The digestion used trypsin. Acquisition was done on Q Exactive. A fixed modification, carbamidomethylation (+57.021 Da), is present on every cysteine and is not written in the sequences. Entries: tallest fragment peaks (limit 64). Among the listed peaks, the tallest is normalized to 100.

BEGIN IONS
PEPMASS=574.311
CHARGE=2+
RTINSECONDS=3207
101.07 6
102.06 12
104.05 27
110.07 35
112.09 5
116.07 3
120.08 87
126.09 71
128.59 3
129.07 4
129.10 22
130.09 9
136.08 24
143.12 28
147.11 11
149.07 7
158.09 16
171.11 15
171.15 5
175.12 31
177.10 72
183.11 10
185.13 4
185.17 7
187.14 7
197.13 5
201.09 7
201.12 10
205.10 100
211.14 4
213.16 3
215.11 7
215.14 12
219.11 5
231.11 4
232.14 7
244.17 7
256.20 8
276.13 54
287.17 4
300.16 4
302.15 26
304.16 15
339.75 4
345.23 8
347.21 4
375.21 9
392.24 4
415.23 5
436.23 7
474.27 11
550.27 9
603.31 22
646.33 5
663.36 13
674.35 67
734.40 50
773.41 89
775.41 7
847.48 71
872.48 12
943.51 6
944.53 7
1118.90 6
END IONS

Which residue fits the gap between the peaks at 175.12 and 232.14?
The separation is 57.02, consistent with glycine (G) at residue mass 57.02.

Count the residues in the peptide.
The peptide is 11 residues long.

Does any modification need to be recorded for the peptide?
No modifications to list.

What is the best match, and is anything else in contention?
GFAVVAEELGR - 99%

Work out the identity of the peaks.
ion	m/z
b2	205.10
y7	773.41
Imm-F	120.08
a2	177.10
b7	674.35
b3	276.13
y1	175.12
int AV-CO	143.12
y5++	302.15
y5	603.31
y1-NH3	158.09
int AV	171.11
Imm-E	102.06
y8	872.48
b5	474.27
b4	375.21
y3	345.23
int AE	201.09
y2-NH3	215.11
y2	232.14
y9	943.51
int FA	219.11
Imm-R-NH3	112.09
a4	347.21
int VAE	300.16

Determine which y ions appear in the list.
y1, y2, y3, y5, y7, y8 and y9.

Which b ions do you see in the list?
b2, b3, b4, b5 and b7.